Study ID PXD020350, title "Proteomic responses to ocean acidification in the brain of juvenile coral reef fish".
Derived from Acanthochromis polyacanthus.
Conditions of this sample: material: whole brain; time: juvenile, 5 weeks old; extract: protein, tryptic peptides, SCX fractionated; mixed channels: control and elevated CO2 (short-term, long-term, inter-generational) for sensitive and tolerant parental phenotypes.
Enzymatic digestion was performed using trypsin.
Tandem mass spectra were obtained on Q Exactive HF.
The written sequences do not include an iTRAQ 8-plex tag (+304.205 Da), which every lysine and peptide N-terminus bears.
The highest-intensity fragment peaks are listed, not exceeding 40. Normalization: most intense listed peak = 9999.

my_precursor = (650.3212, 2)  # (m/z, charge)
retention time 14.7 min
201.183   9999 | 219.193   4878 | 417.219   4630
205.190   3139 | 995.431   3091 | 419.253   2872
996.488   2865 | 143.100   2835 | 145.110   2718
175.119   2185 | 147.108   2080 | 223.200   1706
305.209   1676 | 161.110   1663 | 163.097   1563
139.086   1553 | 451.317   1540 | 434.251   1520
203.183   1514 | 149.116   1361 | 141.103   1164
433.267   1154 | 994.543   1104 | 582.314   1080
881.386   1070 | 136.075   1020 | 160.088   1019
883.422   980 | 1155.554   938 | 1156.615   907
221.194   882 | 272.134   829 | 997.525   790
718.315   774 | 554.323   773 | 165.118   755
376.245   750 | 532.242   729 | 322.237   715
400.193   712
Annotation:
* 175.119 = y1
* 417.219 = y3
* 532.242 = y4
* 718.315 = y5
* 881.386 = y6
* 419.253 = b1
* 582.314 = b2
* 883.422 = b4
* 272.134 = y2-NH3
* 400.193 = y3-NH3
* 554.323 = a2
* 136.075 = imm Y
* 305.209 = intact tag
Best hit: NYWDQNR
Conf.: 99%
Lower-ranked matches: -
Mods: only the fixed ones
Chemical formula: C50[13C]7H82N17[15N]O17
Theoretical neutral mass: 1298.6311 Da
Mass error: -2.5 ppm
Matched intensity: 26%
Bond coverage: 5 of 6
From protein: Carboxypeptidase E (A0A3Q1F3A8)
Taxon: Acanthochromis polyacanthus
Order taken from the database: Q5-N6